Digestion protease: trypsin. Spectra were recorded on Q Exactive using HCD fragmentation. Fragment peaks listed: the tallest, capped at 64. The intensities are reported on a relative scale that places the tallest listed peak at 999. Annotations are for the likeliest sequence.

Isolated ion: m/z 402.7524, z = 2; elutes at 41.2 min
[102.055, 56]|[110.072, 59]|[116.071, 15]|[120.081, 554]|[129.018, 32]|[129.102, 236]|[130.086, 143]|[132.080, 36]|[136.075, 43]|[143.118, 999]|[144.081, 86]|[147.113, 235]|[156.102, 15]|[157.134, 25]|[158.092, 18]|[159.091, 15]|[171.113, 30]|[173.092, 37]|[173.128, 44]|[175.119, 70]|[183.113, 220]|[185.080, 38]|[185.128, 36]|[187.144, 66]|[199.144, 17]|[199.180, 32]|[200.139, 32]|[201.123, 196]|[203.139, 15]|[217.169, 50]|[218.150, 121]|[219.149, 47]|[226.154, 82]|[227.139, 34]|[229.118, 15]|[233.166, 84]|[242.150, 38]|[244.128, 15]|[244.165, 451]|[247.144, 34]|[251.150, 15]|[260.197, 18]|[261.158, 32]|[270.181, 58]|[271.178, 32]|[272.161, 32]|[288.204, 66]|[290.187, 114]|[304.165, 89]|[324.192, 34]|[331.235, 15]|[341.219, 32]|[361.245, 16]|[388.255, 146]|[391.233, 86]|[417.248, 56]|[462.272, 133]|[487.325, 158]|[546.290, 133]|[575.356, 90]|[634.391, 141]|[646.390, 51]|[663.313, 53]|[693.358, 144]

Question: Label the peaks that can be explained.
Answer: 147.113 y1 +K, 218.150 y2 +A, 331.235 y3 +L, 388.255 y4 +G, 487.325 y5 +V, 244.165 y5++, 634.391 y6 +F, 171.113 b1 +[Carbamidomethyl]-I, 417.248 b3 +FV, 129.102 y1-H2O, 130.086 y1-NH3, 200.139 y2-H2O, 201.123 y2-NH3, 143.118 a1, 290.187 a2, 157.134 int. LA-CO, 185.128 int. LA, 219.149 int. FV-CO, 242.150 int. GLA, 247.144 int. FV, 270.181 int. VGL, 304.165 int. FVG, 341.219 int. VGLA, 120.081 F immonium

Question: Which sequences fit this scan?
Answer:
#1 [Carbamidomethyl]-IFVGLAK, 90%